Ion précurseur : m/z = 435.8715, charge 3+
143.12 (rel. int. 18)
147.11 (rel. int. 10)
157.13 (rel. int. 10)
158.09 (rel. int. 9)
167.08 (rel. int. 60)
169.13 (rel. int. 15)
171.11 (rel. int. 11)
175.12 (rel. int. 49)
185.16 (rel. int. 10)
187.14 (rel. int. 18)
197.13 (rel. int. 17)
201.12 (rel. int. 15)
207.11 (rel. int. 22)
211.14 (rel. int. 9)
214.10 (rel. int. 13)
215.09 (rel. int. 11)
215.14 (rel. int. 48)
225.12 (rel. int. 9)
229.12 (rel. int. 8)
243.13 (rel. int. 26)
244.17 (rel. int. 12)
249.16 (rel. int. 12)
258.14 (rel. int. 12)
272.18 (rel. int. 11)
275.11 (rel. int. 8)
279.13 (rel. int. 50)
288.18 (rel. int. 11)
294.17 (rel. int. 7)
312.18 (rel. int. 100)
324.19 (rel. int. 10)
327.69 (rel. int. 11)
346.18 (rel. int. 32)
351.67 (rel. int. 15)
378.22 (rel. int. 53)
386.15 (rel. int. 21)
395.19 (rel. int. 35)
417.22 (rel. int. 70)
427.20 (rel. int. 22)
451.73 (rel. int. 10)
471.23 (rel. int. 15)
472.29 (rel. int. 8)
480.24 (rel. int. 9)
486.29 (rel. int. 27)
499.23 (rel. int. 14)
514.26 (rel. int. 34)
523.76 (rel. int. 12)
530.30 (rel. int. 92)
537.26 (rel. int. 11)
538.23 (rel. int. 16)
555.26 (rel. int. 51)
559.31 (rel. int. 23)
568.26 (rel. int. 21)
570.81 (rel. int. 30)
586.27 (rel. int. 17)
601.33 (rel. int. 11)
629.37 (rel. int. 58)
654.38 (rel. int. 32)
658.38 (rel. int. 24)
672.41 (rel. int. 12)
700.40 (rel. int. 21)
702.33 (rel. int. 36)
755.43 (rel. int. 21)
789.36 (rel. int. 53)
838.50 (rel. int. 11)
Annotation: 175.12 (y1 +R) | 312.18 (y2 +H) | 427.20 (y3 +D) | 555.26 (y4 +Q) | 702.33 (y5 +F) | 351.67 (y5^2) | 789.36 (y6 +S) | 395.19 (y6^2) | 451.73 (y7^2 +L) | 480.24 (y8^2 +G) | 523.76 (y9^2 +S) | 158.09 (y1-NH3) | 294.17 (y2-H2O) | 537.26 (y4-H2O) | 538.23 (y4-NH3) | 471.23 (y8-H2O^2) | 386.15 (b4-H2O) | 499.23 (b5-H2O) | 586.27 (b6-H2O) | 258.14 (internal SGL)
Peptide: QMSGLSFQDHR (confidence 99%)
Theoretical neutral mass: 1304.5932 Da | Mass error: -0.4 ppm | Matched intensity: 33% | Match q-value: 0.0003 | From protein: Vacuolar-sorting protein BRO1 (BRO1, F4HXZ1)

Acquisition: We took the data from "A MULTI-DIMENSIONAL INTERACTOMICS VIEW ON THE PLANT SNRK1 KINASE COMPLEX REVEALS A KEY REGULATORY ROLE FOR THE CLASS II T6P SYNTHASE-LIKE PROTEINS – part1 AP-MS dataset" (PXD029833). The sample is from Arabidopsis thaliana. The digestion used trypsin.